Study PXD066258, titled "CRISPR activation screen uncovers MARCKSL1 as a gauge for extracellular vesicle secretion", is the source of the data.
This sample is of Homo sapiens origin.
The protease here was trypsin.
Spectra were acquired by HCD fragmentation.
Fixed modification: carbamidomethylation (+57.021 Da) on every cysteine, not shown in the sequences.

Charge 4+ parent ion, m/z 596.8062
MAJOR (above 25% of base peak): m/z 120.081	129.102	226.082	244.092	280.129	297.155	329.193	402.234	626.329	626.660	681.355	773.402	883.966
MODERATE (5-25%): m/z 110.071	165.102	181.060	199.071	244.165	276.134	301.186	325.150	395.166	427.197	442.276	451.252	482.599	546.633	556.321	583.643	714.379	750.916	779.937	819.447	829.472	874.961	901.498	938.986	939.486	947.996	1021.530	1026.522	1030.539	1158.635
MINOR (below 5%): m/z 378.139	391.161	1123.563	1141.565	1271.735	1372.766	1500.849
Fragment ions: 244.165 -> y2 +PK; 301.186 -> y3 +G; 402.234 -> y4 +T; 773.402 -> y7 +ELE; 901.498 -> y8 +K; 451.252 -> y8 2+; 1030.539 -> y9 +E; 1158.635 -> y10 +K; 1372.766 -> y12 +TL; 750.916 -> y13 2+ +Q; 819.447 -> y14 2+ +H; 546.633 -> y14 3+; 883.966 -> y15 2+ +E; 947.996 -> y16 2+ +Q; 1021.530 -> y17 2+ +F; 681.355 -> y17 3+; 714.379 -> y18 3+ +V; 244.092 -> b2 +EN; 129.102 -> y1-H2O; 874.961 -> y15-H2O 2+; 938.986 -> y16-H2O 2+; 939.486 -> y16-NH3 2+; 226.082 -> b2-H2O; 325.150 -> b3-H2O; 276.134 -> int(FQ); 395.166 -> int(QEH); 110.071 -> imm H; 120.081 -> imm F
Best match: ENVFQEHQTLKEKELETGPK, high, 99%
Mods: none | Monoisotopic mass: 2383.2020 Da | Mass error: -2.6 ppm | Explained intensity: 64% | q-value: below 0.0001 | Protein: Src substrate cortactin (CTTN, Q14247) | Position in protein: 60-79 | Protein's organism: Homo sapiens | Observed mass: 2383.196 Da | Residues the ladder does not order: E1-N2, T9-L10, E14-E16, P19-K20